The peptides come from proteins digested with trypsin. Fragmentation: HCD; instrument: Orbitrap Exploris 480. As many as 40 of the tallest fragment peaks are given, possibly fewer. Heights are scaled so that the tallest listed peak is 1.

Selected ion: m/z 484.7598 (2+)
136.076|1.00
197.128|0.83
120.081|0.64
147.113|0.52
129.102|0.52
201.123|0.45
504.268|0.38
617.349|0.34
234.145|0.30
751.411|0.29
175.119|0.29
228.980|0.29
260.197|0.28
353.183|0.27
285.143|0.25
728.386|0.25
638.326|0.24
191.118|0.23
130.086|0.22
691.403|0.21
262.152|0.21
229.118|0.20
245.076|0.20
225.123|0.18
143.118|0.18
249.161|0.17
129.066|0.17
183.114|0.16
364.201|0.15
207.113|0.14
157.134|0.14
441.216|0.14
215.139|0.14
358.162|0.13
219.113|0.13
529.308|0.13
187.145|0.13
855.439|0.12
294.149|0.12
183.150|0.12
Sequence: LDSVIFM(ox)K
P(correct): 0.99
Next best: none
Mods: oxidation on M7
Elemental formula: C44H73N9O13S
Error: +0.2 ppm
Share of listed intensity explained: 26%
Measured neutral mass: 967.505 Da
Order not fixed by the main ion series: L1-D2, S3-I5
Identified fragments: 147.113 [y1], 294.149 [y2], 441.216 [y3], 229.118 [b2], 129.102 [y1-H2O], 130.086 [y1-NH3], 201.123 [a2], 120.081 [immonium F]